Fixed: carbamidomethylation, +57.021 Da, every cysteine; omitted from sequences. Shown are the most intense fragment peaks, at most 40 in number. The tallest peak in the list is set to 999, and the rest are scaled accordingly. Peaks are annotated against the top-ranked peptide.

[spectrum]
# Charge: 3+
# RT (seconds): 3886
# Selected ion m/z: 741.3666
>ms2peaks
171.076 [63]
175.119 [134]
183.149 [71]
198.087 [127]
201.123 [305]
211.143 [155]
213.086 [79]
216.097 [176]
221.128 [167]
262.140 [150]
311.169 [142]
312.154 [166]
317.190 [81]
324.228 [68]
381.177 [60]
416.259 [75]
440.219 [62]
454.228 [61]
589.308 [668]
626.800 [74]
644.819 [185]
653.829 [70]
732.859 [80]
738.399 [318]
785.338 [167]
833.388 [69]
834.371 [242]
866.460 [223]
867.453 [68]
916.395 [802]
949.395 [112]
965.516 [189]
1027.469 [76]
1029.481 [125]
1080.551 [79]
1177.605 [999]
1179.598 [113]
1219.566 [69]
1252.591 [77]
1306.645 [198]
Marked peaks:
175.12 → y1 +R
317.19 → y3 +AA
416.26 → y4 +V
738.40 → y7 +GHQ
866.46 → y8 +Q
965.52 → y9 +V
1080.55 → y10 +D
1177.61 → y11 +P
589.31 → y11++
1306.65 → y12 +E
653.83 → y12++
216.10 → b2 +QS
644.82 → y12-H2O++
198.09 → b2-H2O
311.17 → b3-H2O
312.15 → b3-NH3
785.34 → b8-H2O
1027.47 → b10-H2O
201.12 → int SL
213.09 → int PD
454.23 → int NLEP
Proposed peptide: QSLSSADNLEPDVQGHQVAAR (secure, 99%)
Modifications: none
Mass error: +2.5 ppm
Matched intensity: 63%
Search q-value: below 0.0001
Protein match: Brefeldin A-inhibited guanine nucleotide-exchange protein 2 (Arfgef2, A2A5R2)
Protein positions: 352-372
Measured neutral mass: 2221.078 Da
Order not shown by the fragments: Q1-S2, L3-L9, G15-Q17

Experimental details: The sample material stems from Mus musculus. Whole brain lysed in RIPA, reduced, alkylated, chloroform/methanol precipitated, LysC/trypsin digested, C18 desalted; nanoLC (nanoACQUITY C18, 180 min gradient) on Q Exactive Plus, data-dependent top-20 HCD, label-free quantification. Recorded for this sample: material: whole brain; genotype: microglia-specific Grb2 knockout (Cx3cr1-Cre Grb2 fl/fl); health: hydrocephalus. Digest: trypsin. The peptide ions were fragmented by HCD; the mass spectrometer was Q Exactive Plus.